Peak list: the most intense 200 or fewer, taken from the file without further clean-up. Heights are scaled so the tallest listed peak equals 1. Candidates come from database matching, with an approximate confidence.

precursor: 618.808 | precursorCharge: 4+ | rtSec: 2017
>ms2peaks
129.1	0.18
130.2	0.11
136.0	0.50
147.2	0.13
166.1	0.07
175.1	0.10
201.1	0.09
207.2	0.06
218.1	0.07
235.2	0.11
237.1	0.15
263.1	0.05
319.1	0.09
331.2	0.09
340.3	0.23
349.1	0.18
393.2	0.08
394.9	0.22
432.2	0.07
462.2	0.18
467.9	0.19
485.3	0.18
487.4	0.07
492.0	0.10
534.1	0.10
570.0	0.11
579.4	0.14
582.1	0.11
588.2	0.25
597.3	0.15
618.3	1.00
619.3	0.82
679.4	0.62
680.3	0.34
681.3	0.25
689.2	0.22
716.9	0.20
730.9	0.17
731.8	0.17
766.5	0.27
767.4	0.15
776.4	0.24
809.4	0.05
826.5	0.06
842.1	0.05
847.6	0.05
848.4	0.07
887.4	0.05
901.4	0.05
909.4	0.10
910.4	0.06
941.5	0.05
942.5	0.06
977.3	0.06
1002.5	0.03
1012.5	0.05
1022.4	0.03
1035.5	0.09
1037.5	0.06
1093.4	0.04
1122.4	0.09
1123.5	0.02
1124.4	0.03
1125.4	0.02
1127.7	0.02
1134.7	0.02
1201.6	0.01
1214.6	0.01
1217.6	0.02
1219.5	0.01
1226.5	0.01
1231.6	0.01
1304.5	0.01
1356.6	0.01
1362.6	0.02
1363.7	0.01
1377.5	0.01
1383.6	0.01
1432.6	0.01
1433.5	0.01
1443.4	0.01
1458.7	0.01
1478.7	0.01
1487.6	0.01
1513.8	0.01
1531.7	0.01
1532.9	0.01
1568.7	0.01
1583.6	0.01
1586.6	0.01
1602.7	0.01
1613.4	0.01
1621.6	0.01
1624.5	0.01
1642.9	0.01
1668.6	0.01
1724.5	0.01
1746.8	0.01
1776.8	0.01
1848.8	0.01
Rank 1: NWRDKEATDGMGVAYVPNHIAK
Probability: 0.99
Matched intensity: 33%
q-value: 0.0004
Precursor neutral mass: 2471.203 Da
Stretches of unproven order: N1-M11, G12-V13, Y15-V16, N18-H19
Interpreted peaks: 679.4 y6; 136.0 imm(Y); 680.3 y6 isotope; 766.5 b14++; 776.4 b21+++; 340.3 y6++; 129.1 y1-H2O; 730.9 b13++; 147.2 y1; 582.1 y5; 201.1 y2-NH3; 331.2 y3; 218.1 y2; 166.1 y3++; 941.5 y8; 1012.5 y9; 1093.4 y10-H2O; 1531.7 b14; 1304.5 b11; 1532.9 b14 isotope

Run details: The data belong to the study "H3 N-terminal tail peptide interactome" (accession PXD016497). The specimen is from Xenopus laevis. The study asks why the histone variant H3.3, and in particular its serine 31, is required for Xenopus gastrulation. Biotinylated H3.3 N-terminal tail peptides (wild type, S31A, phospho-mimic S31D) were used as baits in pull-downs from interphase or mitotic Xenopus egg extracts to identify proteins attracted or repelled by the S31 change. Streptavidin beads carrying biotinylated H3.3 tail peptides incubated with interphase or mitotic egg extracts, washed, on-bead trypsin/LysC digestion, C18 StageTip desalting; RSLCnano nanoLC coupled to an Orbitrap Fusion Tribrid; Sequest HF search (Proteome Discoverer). Sample conditions: material: egg extract; extract: biotinylated H3.3 N-terminal tail peptide pull-down, streptavidin beads. Proteolysis was carried out with trypsin. These are HCD spectra. Fragment m/z values are accurate only to about 0.5.